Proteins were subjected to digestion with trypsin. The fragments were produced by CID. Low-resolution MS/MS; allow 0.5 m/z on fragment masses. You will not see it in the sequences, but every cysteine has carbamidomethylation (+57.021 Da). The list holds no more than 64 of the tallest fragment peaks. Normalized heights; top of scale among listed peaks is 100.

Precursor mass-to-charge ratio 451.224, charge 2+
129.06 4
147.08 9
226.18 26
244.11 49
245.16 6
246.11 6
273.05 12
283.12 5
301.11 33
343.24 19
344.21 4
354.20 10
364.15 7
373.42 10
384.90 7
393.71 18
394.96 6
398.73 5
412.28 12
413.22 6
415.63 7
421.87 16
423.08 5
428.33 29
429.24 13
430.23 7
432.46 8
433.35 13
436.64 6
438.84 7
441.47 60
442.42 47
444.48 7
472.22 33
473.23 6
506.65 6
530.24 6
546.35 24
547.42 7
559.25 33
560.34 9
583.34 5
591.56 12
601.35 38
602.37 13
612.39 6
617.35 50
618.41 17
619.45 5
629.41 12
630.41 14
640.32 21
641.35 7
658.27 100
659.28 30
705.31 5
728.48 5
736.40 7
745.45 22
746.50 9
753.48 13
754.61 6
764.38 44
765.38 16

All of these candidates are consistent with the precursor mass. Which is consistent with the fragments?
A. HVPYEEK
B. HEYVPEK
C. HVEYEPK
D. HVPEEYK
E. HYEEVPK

HYEEVPK, choice E.

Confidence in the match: almost certain, 99%
Explained peaks:
147.08	y(1)
244.11	y(2)
343.24	y(3)
472.22	y(4)
601.35	y(5)
764.38	y(6)
301.11	b(2)
559.25	b(4)
658.27	b(5)
129.06	y(1)-H2O
226.18	y(2)-H2O
583.34	y(5)-H2O
283.12	b(2)-H2O
412.28	b(3)-H2O
640.32	b(5)-H2O
273.05	a(2)
473.23	y(4) 13C
560.34	b(4) 13C
602.37	y(5) 13C
641.35	b(5)-H2O 13C
659.28	b(5) 13C
765.38	y(6) 13C